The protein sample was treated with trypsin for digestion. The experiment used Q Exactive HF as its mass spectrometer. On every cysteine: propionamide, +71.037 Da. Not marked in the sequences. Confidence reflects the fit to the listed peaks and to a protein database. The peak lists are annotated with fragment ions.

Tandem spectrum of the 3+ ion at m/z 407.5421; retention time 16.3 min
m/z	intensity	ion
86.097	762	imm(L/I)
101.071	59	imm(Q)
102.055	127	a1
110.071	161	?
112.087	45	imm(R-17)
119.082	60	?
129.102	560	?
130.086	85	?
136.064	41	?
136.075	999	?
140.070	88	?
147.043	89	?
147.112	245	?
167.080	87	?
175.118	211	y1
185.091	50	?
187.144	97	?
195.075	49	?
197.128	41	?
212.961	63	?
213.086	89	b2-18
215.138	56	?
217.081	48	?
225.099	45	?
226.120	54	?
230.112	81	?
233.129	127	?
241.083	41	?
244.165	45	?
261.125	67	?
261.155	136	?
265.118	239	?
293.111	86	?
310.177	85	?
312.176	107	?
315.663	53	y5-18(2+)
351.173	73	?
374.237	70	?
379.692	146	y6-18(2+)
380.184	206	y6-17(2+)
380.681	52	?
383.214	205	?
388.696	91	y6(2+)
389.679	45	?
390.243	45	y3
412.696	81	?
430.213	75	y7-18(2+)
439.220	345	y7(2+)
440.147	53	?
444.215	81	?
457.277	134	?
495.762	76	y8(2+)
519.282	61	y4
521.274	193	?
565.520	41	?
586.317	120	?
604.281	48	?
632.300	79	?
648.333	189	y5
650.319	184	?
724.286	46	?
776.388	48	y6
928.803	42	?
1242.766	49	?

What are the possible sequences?
ETLTQEESKR [high]

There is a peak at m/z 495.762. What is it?
That peak, m/z 495.762, is y8(2+): the last 8 residues (LTQEESKR), charge 2+.

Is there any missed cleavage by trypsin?
1 missed: after K9.

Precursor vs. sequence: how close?
From the calculated m/z, 407.5421, an error of 0.0 ppm follows.

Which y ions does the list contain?
y1, y3, y4, y5, y6, y7 and y8.